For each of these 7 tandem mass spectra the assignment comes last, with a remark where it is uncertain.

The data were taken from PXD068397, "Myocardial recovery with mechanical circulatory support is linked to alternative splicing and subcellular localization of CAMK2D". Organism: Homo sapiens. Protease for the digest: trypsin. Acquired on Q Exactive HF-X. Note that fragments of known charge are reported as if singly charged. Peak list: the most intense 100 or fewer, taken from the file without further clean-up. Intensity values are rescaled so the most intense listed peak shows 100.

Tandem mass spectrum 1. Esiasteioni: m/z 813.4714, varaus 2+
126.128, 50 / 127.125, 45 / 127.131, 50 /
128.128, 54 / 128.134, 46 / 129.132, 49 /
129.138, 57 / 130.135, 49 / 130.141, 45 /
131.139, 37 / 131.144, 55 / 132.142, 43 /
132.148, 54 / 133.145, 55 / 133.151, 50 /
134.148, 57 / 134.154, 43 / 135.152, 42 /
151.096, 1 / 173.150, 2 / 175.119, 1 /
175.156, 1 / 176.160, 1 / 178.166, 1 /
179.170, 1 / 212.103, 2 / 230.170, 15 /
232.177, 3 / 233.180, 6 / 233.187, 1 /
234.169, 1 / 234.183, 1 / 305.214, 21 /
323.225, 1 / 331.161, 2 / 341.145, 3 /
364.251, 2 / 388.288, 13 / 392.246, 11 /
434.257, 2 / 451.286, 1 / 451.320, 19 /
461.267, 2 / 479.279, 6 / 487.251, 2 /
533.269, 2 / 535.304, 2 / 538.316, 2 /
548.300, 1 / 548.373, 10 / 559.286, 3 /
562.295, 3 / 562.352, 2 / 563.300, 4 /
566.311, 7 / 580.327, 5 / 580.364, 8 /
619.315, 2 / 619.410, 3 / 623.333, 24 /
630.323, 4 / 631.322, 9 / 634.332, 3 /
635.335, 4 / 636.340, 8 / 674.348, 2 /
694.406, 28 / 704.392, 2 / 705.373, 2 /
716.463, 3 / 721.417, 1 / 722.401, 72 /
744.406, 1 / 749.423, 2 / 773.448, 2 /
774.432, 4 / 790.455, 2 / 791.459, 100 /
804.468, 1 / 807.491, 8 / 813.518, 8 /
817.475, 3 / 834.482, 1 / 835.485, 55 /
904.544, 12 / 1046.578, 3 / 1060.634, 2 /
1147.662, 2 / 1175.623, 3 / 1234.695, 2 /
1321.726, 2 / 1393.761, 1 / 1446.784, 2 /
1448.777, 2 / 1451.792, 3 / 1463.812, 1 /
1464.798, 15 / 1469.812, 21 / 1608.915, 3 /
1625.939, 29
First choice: (tmtpro)-SSSGVIPNEK(tmtpro), almost certain, 99%
Modified residues: a TMTpro tag on the N-terminus and a TMTpro tag on K10
Molecular formula: C58[13C]14H122N14[15N]4O23
Bond coverage: 9 of 9
Peptide ends: one end was not made by the enzyme
Fragment matches: 791.459 (y4), 722.401 (b5), 134.148 (reporter), 129.138 (reporter), 835.485 (b6), 133.145 (reporter), 131.144 (reporter), 128.128 (reporter), 132.148 (reporter), 126.128 (reporter), 127.131 (reporter), 133.151 (reporter), 130.135 (reporter), 129.132 (reporter), 128.134 (reporter), 130.141 (reporter), 127.125 (reporter), 134.154 (reporter), 132.142 (reporter), 135.152 (reporter), 131.139 (reporter), 1625.939 (prec), 694.406 (y3), 623.333 (b4), 305.214 (cleaved tag), 451.320 (y1), 904.544 (y5), 392.246 (b1), 580.364 (y2), 807.491 (a6), 566.311 (b3), 479.279 (b2), 774.432 (y4-NH3), 1175.623 (b9), 341.145 (internal PNE), 817.475 (b6-H2O), 1046.578 (b8), 1060.634 (y7), 773.448 (y4-H2O), 1234.695 (y9), 704.392 (b5-H2O), 364.251 (a1), 538.316 (a3), 212.103 (internal PN), 562.352 (y2-H2O), 1147.662 (y8), 461.267 (b2-H2O), 331.161 (internal SSGV), 804.468 (prec-H2O++), 451.286 (a2), 548.300 (b3-H2O)

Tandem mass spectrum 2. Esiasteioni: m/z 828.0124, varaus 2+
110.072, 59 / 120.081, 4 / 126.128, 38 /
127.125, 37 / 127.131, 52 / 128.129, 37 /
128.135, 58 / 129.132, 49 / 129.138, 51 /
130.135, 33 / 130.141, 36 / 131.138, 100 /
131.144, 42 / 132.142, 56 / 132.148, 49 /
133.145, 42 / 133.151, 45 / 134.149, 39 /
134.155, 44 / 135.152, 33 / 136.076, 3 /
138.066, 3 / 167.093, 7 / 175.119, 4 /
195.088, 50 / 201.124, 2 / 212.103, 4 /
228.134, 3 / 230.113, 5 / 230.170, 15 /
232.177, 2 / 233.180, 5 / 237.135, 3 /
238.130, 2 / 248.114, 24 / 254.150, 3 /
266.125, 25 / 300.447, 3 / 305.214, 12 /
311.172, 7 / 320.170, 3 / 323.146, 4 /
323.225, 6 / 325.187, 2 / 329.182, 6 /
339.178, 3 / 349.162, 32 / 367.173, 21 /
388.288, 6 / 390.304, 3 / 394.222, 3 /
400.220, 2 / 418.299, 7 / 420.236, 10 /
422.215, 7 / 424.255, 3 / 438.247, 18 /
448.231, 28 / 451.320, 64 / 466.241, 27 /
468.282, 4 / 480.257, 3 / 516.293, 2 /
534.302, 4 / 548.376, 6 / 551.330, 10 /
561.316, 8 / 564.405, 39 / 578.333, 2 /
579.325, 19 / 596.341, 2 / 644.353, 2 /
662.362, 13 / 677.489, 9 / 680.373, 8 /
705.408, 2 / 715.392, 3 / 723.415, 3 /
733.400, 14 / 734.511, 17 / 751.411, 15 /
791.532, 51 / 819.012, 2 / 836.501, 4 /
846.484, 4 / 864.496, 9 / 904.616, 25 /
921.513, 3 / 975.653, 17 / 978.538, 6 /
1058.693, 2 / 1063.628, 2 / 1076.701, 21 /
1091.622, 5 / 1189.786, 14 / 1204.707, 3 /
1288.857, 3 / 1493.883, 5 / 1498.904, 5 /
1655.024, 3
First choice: HGATVLTALGGILK(tmtpro), almost certain, 99%
Modified residues: a TMTpro tag on K14
Molecular formula: C69[13C]7H132N18[15N]2O20
Bond coverage: 12 of 13
Fragment matches: 131.138 (reporter), 451.320 (y1), 110.072 (H immonium), 128.135 (reporter), 132.142 (reporter), 127.131 (reporter), 129.138 (reporter), 791.532 (y5), 195.088 (b2), 132.148 (reporter), 129.132 (reporter), 133.151 (reporter), 134.155 (reporter), 133.145 (reporter), 131.144 (reporter), 564.405 (y2), 134.149 (reporter), 126.128 (reporter), 128.129 (reporter), 127.125 (reporter), 130.141 (reporter), 130.135 (reporter), 135.152 (reporter), 349.162 (b4-H2O), 448.231 (b5-H2O), 466.241 (b5), 266.125 (b3), 904.616 (y6), 248.114 (b3-H2O), 1076.701 (y8), 367.173 (b4), 579.325 (b6), 438.247 (a5), 734.511 (y4), 975.653 (y7), 751.411 (b8), 733.400 (b8-H2O), 1189.786 (y9), 662.362 (b7-H2O), 305.214 (cleaved tag), 551.330 (a6), 677.489 (y3), 864.496 (b9), 561.316 (b6-H2O), 680.373 (b7), 167.093 (a2), 978.538 (b11), 329.182 (internal GATV), 1091.622 (b12), 230.113 (internal GAT), 846.484 (b9-H2O), 212.103 (internal GAT-H2O), 836.501 (a9), 1655.024 (prec), 723.415 (a8), 339.178 (a4), 228.134 (internal LGG), 1288.857 (y10), 921.513 (b10), 1204.707 (b13), 1063.628 (a12), 201.124 (internal TV), 1058.693 (y8-H2O), 238.130 (a3), 819.012 (prec-H2O++)

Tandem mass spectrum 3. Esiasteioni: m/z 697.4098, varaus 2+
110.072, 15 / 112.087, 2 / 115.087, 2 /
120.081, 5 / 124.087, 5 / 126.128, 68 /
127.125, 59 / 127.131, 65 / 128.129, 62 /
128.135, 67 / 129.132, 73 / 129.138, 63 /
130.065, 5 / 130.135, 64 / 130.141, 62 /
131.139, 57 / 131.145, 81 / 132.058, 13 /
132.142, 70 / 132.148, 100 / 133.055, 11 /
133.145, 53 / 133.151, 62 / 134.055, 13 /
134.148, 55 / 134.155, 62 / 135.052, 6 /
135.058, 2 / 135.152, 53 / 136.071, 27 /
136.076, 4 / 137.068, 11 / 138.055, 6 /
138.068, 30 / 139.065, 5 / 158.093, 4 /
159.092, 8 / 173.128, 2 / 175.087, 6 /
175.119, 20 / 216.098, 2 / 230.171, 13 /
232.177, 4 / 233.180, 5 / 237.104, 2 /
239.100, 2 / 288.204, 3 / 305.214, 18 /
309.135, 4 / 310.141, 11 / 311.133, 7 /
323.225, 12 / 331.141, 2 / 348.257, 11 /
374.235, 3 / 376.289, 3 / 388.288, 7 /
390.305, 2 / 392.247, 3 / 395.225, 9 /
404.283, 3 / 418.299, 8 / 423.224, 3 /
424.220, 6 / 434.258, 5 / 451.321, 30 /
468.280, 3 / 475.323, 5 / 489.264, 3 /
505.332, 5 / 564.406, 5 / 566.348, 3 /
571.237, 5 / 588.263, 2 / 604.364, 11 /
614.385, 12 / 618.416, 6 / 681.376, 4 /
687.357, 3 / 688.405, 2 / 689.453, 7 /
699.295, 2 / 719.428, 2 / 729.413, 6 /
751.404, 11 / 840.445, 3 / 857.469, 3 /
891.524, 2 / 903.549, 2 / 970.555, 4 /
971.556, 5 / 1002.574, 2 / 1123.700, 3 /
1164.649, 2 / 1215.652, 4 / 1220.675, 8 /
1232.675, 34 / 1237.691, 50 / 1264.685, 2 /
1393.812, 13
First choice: (tmtpro)-SLLAW(ox)QSLR, about even, 40%
Fragment matches: 132.148 (reporter), 131.145 (reporter), 129.132 (reporter), 132.142 (reporter), 126.128 (reporter), 128.135 (reporter), 127.131 (reporter), 130.135 (reporter), 129.138 (reporter), 130.141 (reporter), 133.151 (reporter), 128.129 (reporter), 134.155 (reporter), 127.125 (reporter), 131.139 (reporter), 134.148 (reporter), 133.145 (reporter), 135.152 (reporter), 175.119 (y1), 305.214 (cleaved tag), 1393.812 (prec), 159.092 (W immonium), 689.453 (b4), 618.416 (b3), 505.332 (b2), 158.093 (y1-NH3), 687.357 (y5-H2O), 392.247 (b1), 288.204 (y2), 112.087 (R-NH3 immonium), 1002.574 (y8), 688.405 (prec-H2O++), 891.524 (b5)

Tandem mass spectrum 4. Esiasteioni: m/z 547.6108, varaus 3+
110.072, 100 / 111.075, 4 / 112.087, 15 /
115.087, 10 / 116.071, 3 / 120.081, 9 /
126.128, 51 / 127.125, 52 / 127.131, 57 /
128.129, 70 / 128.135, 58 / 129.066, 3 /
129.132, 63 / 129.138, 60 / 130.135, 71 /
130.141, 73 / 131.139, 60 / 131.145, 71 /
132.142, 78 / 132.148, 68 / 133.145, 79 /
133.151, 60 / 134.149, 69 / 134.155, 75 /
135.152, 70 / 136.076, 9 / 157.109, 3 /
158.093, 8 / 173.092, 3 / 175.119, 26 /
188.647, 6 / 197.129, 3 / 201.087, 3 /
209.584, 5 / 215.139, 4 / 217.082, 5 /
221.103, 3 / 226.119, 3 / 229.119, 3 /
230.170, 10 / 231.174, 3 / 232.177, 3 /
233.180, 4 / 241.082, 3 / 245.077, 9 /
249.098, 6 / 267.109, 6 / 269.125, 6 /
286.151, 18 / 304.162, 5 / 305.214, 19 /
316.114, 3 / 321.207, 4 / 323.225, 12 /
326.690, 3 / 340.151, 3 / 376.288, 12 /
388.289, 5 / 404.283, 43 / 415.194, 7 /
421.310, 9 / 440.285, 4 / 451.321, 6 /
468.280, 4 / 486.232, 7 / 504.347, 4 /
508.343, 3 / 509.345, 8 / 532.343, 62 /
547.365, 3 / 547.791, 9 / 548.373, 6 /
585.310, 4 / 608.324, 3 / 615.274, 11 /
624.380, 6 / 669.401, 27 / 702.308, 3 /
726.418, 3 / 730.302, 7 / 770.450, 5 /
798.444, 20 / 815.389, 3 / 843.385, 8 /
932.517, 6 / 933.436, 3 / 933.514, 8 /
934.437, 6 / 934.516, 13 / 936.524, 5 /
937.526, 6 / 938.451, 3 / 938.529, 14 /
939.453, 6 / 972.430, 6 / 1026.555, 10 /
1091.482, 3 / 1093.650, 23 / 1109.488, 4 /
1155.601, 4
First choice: (tmtpro)-VQHELDEAEE(-h2o)R, more likely than not, 80% or (tmtpro)-VQHELDEAE(-h2o)ER, less likely, 10%
Fragment matches for the first candidate: 110.072 (H immonium), 133.145 (reporter), 132.142 (reporter), 134.155 (reporter), 130.141 (reporter), 131.145 (reporter), 130.135 (reporter), 128.129 (reporter), 135.152 (reporter), 134.149 (reporter), 132.148 (reporter), 129.132 (reporter), 532.343 (b2), 129.138 (reporter), 131.139 (reporter), 133.151 (reporter), 128.135 (reporter), 127.131 (reporter), 127.125 (reporter), 126.128 (reporter), 404.283 (b1), 669.401 (b3), 175.119 (y1), 798.444 (b4), 305.214 (cleaved tag), 286.151 (y2), 112.087 (R-NH3 immonium), 376.288 (a1), 615.274 (y5), 1026.555 (b6), 245.077 (internal DE), 158.093 (y1-NH3), 843.385 (y7), 730.302 (y6), 415.194 (y3), 486.232 (y4), 267.109 (internal HE), 972.430 (y8), 269.125 (y2-NH3), 249.098 (internal HE-H2O), 217.082 (internal DE-CO), 770.450 (a4), 1109.488 (y9), 504.347 (a2), 111.075 (H immonium 13C), 1155.601 (b7), 201.087 (internal EA), 316.114 (internal DEA), 157.109 (y1-H2O), 1091.482 (y9-H2O), 241.082 (internal EE(-h2o)), 173.092 (internal EA-CO), 326.690 (b3-NH3++), 229.119 (internal LD)

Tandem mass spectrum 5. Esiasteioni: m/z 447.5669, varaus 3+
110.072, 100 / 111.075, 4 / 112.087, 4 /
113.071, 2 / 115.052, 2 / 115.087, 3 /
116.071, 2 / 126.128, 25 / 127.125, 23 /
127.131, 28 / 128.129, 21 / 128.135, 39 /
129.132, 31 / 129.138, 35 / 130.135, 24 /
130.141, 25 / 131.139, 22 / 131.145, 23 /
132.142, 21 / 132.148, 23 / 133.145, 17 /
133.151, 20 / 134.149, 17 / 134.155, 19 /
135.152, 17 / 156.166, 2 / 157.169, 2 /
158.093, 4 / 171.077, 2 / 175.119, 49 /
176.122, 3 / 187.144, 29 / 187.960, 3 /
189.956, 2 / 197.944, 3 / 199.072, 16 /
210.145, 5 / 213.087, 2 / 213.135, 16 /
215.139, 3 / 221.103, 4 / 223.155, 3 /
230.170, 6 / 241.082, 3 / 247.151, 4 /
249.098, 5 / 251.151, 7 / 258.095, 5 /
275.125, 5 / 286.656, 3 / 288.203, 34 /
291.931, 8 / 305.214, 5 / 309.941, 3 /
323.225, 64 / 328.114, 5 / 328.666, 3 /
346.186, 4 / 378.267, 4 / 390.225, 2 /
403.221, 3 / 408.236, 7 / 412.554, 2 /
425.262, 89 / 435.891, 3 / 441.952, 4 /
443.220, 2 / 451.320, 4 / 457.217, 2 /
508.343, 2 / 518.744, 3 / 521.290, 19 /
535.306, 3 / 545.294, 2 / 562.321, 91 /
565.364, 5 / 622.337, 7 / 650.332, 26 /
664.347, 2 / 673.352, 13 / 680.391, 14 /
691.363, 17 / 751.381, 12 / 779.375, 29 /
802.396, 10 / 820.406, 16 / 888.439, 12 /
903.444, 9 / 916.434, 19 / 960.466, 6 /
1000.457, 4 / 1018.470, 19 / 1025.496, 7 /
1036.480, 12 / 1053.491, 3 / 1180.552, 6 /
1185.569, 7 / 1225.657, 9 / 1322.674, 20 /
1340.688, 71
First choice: (tmtpro)-DTEEHHLR, almost certain, 99%
Modified residues: a TMTpro tag on the N-terminus
Molecular formula: C50[13C]7H90N16[15N]2O19
Bond coverage: 6 of 7
Peptide ends: one end was not made by the enzyme
Fragment matches: 110.072 (H immonium), 562.321 (y4), 425.262 (y3), 1340.688 (prec), 175.119 (y1), 128.135 (reporter), 129.138 (reporter), 288.203 (y2), 129.132 (reporter), 779.375 (b4), 127.131 (reporter), 650.332 (b3), 126.128 (reporter), 130.141 (reporter), 130.135 (reporter), 127.125 (reporter), 132.148 (reporter), 131.145 (reporter), 131.139 (reporter), 128.129 (reporter), 132.142 (reporter), 133.151 (reporter), 134.155 (reporter), 916.434 (b5), 521.290 (b2), 135.152 (reporter), 691.363 (y5), 133.145 (reporter), 134.149 (reporter), 820.406 (y6), 213.135 (y3++), 673.352 (y5-H2O), 888.439 (a5), 751.381 (a4), 802.396 (y6-H2O), 903.444 (y7-H2O), 408.236 (y3-NH3), 1025.496 (a6), 251.151 (internal HL), 622.337 (a3), 305.214 (cleaved tag), 275.125 (internal HH), 158.093 (y1-NH3), 346.186 (y5++), 111.075 (H immonium 13C), 112.087 (R-NH3 immonium), 176.122 (y1 13C), 1053.491 (b6), 223.155 (internal HL-CO), 545.294 (y4-NH3)

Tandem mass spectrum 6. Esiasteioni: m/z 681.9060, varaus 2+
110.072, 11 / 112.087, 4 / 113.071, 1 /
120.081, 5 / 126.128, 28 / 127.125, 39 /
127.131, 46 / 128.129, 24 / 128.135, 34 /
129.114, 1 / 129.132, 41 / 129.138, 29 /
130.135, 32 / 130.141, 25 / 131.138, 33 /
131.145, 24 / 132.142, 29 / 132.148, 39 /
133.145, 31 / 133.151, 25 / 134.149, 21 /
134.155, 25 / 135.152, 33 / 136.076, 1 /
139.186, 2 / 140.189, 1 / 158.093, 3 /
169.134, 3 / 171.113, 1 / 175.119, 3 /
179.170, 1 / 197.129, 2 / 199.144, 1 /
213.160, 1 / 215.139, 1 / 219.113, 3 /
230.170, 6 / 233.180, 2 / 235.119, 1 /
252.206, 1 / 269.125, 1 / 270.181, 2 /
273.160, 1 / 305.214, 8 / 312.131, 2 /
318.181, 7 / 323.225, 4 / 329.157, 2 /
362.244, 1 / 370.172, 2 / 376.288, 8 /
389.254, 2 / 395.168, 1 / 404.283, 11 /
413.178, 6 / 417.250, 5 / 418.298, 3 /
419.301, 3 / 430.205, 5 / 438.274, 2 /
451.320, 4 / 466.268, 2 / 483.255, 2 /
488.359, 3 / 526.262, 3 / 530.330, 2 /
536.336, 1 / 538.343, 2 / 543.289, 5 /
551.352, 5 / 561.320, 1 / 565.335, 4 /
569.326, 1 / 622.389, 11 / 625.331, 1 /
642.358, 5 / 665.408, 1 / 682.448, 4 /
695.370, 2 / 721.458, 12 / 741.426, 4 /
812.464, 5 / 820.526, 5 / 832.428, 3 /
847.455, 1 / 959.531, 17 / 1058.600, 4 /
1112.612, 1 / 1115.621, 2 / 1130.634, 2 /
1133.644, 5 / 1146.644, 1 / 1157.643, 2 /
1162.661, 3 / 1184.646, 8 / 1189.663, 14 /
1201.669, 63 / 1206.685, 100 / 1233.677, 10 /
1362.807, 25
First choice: (tmtpro)-VFAVVITD(-h2o)GR, highly likely, 85%
Modified residues: a TMTpro tag on the N-terminus and dehydration on D8
Molecular formula: C57[13C]7H104N14[15N]2O16
Bond coverage: 8 of 9
Fragment matches: 127.131 (reporter), 129.132 (reporter), 132.148 (reporter), 127.125 (reporter), 128.135 (reporter), 135.152 (reporter), 131.138 (reporter), 130.135 (reporter), 133.145 (reporter), 129.138 (reporter), 132.142 (reporter), 126.128 (reporter), 133.151 (reporter), 130.141 (reporter), 1362.807 (prec), 134.155 (reporter), 128.129 (reporter), 131.145 (reporter), 134.149 (reporter), 959.531 (y9), 721.458 (b4), 404.283 (b1), 622.389 (b3), 305.214 (cleaved tag), 376.288 (a1), 318.181 (internal FAV), 413.178 (y4-NH3), 120.081 (F immonium), 820.526 (b5), 642.358 (y6), 551.352 (b2), 417.250 (internal FAVV), 812.464 (y8), 430.205 (y4), 543.289 (y5), 112.087 (R-NH3 immonium), 741.426 (y7), 526.262 (y5-NH3), 175.119 (y1), 158.093 (y1-NH3), 270.181 (internal AVV), 312.131 (y3-NH3), 329.157 (y3), 625.331 (y6-NH3), 129.114 (R immonium)

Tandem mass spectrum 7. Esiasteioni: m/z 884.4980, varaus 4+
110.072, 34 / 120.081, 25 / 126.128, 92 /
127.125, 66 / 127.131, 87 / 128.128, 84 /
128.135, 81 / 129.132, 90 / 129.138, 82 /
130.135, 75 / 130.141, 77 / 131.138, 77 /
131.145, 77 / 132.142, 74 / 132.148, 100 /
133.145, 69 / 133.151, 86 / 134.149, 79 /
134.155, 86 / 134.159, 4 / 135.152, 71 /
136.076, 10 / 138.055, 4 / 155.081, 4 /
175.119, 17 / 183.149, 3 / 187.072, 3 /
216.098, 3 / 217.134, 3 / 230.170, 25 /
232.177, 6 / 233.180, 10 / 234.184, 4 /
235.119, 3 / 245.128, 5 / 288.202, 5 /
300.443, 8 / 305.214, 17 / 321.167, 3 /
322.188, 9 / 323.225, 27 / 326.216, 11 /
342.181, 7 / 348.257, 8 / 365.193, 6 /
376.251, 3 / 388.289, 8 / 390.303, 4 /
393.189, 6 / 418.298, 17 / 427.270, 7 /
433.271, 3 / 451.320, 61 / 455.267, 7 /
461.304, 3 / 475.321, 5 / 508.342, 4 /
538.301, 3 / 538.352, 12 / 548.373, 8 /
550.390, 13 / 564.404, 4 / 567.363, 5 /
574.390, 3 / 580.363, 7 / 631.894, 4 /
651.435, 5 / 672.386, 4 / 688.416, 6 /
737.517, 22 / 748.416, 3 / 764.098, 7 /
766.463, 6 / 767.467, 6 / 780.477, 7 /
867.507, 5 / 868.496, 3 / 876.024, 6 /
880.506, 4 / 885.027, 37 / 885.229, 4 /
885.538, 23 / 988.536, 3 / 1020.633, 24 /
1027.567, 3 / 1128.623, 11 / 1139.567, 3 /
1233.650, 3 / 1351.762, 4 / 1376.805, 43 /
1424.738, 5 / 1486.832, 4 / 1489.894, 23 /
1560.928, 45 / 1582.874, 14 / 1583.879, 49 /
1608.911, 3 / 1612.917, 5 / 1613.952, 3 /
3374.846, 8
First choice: (tmtpro)-K(tmtpro)PADLQ(deam)NLAPGTHPPFITFNSEVK(tmtpro), about even, 60% or (tmtpro)-K(tmtpro)PADLQN(deam)LAPGTHPPFITFNSEVK(tmtpro), less likely, 35%
Fragment matches for the first candidate: 132.148 (reporter), 126.128 (reporter), 129.132 (reporter), 127.131 (reporter), 133.151 (reporter), 134.155 (reporter), 128.128 (reporter), 129.138 (reporter), 128.135 (reporter), 134.149 (reporter), 131.145 (reporter), 130.141 (reporter), 131.138 (reporter), 130.135 (reporter), 132.142 (reporter), 135.152 (reporter), 133.145 (reporter), 127.125 (reporter), 451.320 (y1), 1560.928 (b9), 1376.805 (b7), 110.072 (H immonium), 120.081 (F immonium), 1020.633 (b4), 1489.894 (b8), 737.517 (b1), 305.214 (cleaved tag), 1582.874 (y11), 550.390 (y2), 1128.623 (y7), 342.181 (internal PPF), 455.267 (internal PPFI), 393.189 (internal PGTH), 766.463 (y4), 567.363 (b5++), 245.128 (internal PF), 155.081 (internal PG), 134.159 (reporter), 880.506 (y5), 187.072 (internal AD), 1027.567 (y6), 235.119 (internal HP), 217.134 (internal PF-CO)